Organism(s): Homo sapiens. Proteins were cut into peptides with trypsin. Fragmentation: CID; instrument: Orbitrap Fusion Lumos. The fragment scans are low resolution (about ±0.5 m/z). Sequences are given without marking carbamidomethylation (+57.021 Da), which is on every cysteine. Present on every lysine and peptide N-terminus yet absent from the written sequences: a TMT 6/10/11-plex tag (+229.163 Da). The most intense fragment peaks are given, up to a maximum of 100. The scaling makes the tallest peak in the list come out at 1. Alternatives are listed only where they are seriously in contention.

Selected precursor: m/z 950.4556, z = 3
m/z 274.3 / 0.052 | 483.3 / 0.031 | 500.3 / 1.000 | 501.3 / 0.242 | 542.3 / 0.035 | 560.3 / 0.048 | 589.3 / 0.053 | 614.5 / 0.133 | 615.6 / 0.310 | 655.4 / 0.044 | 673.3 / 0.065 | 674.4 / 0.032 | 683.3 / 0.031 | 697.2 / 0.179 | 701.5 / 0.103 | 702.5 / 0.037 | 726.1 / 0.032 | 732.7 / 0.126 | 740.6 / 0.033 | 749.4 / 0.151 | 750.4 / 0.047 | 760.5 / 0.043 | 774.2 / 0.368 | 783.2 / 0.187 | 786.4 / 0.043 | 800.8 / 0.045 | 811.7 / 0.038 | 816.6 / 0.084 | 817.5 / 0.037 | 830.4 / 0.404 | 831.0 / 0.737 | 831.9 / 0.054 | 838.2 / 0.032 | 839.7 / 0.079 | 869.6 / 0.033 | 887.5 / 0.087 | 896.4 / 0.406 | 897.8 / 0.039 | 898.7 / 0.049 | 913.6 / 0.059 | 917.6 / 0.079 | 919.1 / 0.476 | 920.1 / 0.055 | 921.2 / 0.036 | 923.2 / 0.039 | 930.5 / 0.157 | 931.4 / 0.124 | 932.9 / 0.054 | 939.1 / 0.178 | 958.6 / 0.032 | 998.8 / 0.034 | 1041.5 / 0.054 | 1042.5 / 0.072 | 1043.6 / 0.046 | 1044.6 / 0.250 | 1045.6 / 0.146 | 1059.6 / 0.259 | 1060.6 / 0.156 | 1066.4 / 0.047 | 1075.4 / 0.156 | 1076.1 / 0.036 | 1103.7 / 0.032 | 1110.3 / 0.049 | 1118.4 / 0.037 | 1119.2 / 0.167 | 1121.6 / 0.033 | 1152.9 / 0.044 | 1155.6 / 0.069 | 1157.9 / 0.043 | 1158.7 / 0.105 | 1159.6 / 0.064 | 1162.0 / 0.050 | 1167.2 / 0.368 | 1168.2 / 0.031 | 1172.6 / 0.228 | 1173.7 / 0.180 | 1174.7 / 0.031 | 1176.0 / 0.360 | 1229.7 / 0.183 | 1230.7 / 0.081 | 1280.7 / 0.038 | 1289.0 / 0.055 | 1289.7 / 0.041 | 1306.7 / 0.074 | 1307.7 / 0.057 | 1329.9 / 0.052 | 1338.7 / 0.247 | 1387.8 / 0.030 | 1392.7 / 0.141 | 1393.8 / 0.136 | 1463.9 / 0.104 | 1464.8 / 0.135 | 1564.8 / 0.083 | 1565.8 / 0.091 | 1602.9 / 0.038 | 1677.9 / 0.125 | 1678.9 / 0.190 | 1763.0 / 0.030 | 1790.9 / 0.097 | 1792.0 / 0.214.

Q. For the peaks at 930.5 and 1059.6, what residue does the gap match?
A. The interval measures 129.1 and matches glutamate (E), residue mass 129.0.

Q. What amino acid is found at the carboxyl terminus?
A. It is arginine (R).

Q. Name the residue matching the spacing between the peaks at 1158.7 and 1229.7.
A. Gap: 71.0 | Match: alanine (A) | Residue mass: 71.0

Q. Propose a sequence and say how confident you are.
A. {"DDECPVVNAYATLIENDSNPEVR": "confident, 99%"}

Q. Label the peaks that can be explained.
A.
y(2) 274.3
y(4) 500.3
y(4) isotope 501.3
b(3) 589.3
y(5) 614.5
b(9)^2 615.6
y(6) 701.5
y(6) isotope 702.5
b(11)^2 732.7
b(4) 749.4
b(4) isotope 750.4
b(12)-H2O^2 774.2
b(12)^2 783.2
y(7) 816.6
y(7) isotope 817.5
b(13)-H2O^2 830.4
b(13)^2 839.7
b(14)^2 896.4
y(8)-NH3 913.6
y(8) 930.5
y(9)-H2O 1041.5
b(7) 1044.6
b(7) isotope 1045.6
y(9) 1059.6
y(9) isotope 1060.6
b(17)^2 1075.4
y(10)-NH3 1155.6
b(8) 1158.7
b(8) isotope 1159.6
y(10) 1172.6
y(10) isotope 1173.7
b(19)^2 1176.0
b(9) 1229.7
b(9) isotope 1230.7
b(10) 1392.7
b(10) isotope 1393.8
b(11) 1463.9
b(12) 1564.8
b(12) isotope 1565.8
b(13) 1677.9
b(14) 1790.9

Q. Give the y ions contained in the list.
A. y2, y4, y5, y6, y7, y8, y9 and y10.

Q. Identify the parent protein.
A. Condensin complex subunit 3 (NCAPG, Q9BPX3), residues 174 to 196.

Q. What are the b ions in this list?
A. b3, b4, b7, b8, b9, b10, b11, b12, b13, b14, b17 and b19.

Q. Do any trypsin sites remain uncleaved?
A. No missed sites.